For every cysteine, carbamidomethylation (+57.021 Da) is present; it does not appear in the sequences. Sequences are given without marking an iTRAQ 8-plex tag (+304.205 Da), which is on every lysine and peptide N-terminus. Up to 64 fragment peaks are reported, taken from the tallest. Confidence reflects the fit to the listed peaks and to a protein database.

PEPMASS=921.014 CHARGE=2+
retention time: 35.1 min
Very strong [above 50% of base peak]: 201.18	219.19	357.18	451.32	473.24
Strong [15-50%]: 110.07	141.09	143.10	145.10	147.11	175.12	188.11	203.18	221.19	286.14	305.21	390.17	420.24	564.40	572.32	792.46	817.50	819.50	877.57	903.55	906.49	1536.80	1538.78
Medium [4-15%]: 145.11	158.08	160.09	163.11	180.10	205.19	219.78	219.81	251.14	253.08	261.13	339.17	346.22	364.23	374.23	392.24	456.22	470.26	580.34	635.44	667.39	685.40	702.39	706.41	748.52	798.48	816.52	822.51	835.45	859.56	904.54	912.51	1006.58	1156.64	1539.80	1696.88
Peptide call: SGSGLEAHLIVPNSR - near certain
Mods: only the fixed ones | Theoretical neutral mass: 1840.0110 Da | Explained intensity: 19% | Bonds covered: 9 of 14 | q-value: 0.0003 | Protein match: Beta-1,3-glucan-binding protein (P81182) | Protein positions: 358-372 | Protein's organism: Penaeus vannamei | Neutral mass: 1840.013 Da | Order not fixed by the main ion series: G2-L5, P12-S14
Annotated peaks: 175.12 = y1, 473.24 = y4, 572.32 = y5, 685.40 = y6, 798.48 = y7, 1006.58 = y9, 392.24 = b1, 706.41 = b5, 835.45 = b6, 906.49 = b7, 1156.64 = b9, 456.22 = y4-NH3, 667.39 = y6-H2O, 912.51 = prec-NH3++, 110.07 = imm. H

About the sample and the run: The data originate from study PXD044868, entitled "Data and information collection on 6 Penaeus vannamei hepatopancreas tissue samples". In terms of species, the sample is from Penaeus vannamei. The protein sample was treated with trypsin for digestion. Instrument of acquisition: Q Exactive HF.